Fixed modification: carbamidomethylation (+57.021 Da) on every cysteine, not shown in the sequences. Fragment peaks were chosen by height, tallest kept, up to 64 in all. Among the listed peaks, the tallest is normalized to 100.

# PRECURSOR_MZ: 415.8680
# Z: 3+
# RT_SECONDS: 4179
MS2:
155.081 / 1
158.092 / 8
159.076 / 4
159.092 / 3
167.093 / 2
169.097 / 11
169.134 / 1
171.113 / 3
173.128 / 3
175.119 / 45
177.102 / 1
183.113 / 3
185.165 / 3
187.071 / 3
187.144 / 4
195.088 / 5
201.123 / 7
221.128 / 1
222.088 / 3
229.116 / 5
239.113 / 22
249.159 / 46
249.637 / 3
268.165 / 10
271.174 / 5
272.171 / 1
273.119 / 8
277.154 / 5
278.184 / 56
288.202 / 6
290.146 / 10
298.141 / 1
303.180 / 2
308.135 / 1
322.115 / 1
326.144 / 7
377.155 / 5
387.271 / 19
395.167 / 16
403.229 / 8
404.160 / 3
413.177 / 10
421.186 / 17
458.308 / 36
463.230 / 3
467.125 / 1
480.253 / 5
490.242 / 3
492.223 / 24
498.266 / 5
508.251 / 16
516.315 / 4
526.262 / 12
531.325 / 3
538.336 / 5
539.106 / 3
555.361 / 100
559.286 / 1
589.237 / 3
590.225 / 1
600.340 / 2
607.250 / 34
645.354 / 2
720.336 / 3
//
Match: THSSILDAMDR [firm]
PTMs: none
Molecular formula: C50H84N16O19S
Error: +0.2 ppm
Bond coverage: 9 of 10
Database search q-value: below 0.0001
Source protein: aspartate transaminase (aspC-3, Q5LRJ5)
Residues: 46-56
Precursor neutral mass: 1244.582 Da
Identified fragments:
158.092,y1-NH3+
175.119,y1+
239.113,b2+
273.119,y2-NH3+
290.146,y2+
308.135,b3-H2O+
326.144,b3+
395.167,b4-H2O+
404.160,y3-NH3+
413.177,b4+
421.186,y3+
492.223,y4+
498.266,a5+
508.251,b5-H2O+
526.262,b5+
589.237,y5-H2O+
590.225,y5-NH3+
607.250,y5+
720.336,y6+

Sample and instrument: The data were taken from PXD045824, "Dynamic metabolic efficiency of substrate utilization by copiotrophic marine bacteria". Organisms in this study: Alteromonas macleodii and Ruegeria pomeroyi DSS-3. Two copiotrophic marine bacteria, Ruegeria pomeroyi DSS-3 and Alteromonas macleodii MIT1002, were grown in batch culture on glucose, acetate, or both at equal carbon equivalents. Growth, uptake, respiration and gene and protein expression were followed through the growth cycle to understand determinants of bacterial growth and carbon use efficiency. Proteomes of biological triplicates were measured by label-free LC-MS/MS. Sample details: strain: DSS-3; material: cells; medium: acetate. Proteolysis: trypsin. Acquisition was done on Orbitrap Fusion.